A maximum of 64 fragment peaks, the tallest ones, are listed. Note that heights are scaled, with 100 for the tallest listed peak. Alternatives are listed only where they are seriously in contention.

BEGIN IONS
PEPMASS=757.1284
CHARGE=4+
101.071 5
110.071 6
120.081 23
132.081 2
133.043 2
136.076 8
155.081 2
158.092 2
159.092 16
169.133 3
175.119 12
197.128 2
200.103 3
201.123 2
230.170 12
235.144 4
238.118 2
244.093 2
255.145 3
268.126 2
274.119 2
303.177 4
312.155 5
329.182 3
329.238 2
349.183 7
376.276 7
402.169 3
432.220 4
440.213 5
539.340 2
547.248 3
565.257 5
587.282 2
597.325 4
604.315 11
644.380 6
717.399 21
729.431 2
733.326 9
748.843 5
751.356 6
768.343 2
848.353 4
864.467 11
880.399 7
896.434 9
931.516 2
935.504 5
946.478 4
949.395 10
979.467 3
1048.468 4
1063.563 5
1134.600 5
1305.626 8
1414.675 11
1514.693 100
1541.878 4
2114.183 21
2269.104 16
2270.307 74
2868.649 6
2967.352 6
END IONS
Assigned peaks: 175.119 [y1 +R]; 349.183 [y3 +SS]; 565.257 [y5 +TD]; 751.356 [y7 +SV]; 880.399 [y8 +E]; 979.467 [y9 +V]; 1305.626 [y13]; 604.315 [b4]; 717.399 [b5 +L]; 864.467 [b6 +F]; 935.504 [b7 +A]; 1063.563 [b8 +Q]; 1134.600 [b9 +A]; 158.092 [y1-NH3]; 547.248 [y5-H2O]; 312.155 [internal PVD]; 329.182 [internal GTAV]; 440.213 [internal PVDQ]; 587.282 [internal PVDQF]; 101.071 [immonium Q]; 120.081 [immonium F]; 230.170 [tag ion]
Best match: [TMT6plex]-TSGELFAQAPVDQFPGTAVESVTDSSR (prob. 0.99)
Modified residues: a TMT 6/10/11-plex tag on the N-terminus | Elemental formula: C128[13C]4H206N33[15N]O47 | Calculated mass: 3024.4879 Da | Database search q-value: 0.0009 | Source protein: Adaptin ear-binding coat-associated protein 2 (NECAP2, Q9NVZ3) | Stretches of unproven order: T1-E4, P10-F14, P15-A18, S21-V22, T23-D24

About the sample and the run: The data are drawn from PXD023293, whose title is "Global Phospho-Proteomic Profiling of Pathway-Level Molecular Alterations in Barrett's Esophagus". The specimen is from Homo sapiens. The sample: material: esophageal biopsy; multiplexed: Barrett's esophagus, paired adjacent normal and non-Barrett's control biopsies. The peptides result from digestion with trypsin. The mass spectrometer used for acquisition was Q Exactive HF-X. The peak lists were processed by MaxQuant, which moves fragments of known charge to their 1+ m/z.